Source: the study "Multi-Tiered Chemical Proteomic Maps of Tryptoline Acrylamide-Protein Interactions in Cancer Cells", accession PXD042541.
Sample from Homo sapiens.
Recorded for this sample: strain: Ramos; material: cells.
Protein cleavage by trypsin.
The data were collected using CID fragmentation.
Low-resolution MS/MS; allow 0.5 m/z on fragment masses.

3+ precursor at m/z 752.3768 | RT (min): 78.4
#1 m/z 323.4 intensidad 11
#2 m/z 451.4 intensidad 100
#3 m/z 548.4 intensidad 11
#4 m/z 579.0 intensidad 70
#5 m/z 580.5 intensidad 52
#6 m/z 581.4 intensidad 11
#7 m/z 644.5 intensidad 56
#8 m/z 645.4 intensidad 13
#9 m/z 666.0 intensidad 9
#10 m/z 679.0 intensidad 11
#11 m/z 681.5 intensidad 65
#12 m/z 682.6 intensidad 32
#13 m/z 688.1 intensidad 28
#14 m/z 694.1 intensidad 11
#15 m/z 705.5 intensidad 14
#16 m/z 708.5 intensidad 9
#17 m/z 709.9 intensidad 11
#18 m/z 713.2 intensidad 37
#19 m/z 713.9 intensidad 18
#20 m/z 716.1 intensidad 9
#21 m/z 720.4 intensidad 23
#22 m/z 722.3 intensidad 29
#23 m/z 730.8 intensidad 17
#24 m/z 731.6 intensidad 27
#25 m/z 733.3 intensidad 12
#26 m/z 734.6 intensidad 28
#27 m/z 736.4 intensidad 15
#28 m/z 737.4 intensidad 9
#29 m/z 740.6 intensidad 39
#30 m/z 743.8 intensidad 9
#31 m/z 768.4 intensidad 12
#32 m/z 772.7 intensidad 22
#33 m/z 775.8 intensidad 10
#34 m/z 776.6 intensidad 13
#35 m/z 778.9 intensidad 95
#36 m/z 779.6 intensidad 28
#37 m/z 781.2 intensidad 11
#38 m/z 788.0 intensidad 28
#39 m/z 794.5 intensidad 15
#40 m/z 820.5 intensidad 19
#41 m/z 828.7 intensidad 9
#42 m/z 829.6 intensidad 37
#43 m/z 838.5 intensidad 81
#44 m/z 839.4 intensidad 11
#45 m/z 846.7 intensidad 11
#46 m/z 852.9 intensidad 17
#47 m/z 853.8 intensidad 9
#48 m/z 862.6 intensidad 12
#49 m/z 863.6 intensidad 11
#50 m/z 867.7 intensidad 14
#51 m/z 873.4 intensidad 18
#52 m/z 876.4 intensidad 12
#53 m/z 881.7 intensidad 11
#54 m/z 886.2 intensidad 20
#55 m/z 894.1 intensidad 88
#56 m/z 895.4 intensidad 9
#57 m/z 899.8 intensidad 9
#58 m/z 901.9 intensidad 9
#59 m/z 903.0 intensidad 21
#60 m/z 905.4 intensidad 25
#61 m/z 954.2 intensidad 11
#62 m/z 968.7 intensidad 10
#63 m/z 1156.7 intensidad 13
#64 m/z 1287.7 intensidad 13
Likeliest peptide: (+304.21)-MYC(+57.02)NPDAMSSLTEK(+304.21) - near certain, 99%
PTMs: a TMTpro tag on the N-terminus, carbamidomethylation on C3 and a TMTpro tag on K14
Theoretical neutral mass: 2254.0929 Da
Precursor mass error: +6.9 ppm
Cleavages seen: 8 of 13
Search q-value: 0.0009
Organism: Homo sapiens
Precursor neutral mass: 2254.109 Da
Residues whose order the peaks leave open: M1-N4, P5-A7
Fragment assignments:
  451.4 y1
  579.0 b7^2
  580.5 y2
  581.4 y2 13C
  644.5 b8^2
  679.0 b9-18^2
  681.5 y3
  682.6 y3 13C
  688.1 b9^2
  731.6 b10^2
  776.6 y4-18
  778.9 b11-18^2
  788.0 b11^2
  794.5 y4
  838.5 b12^2
  873.4 b4
  881.7 y5
  894.1 b13-18^2
  903.0 b13^2
  968.7 y6
  1156.7 b7
  1287.7 b8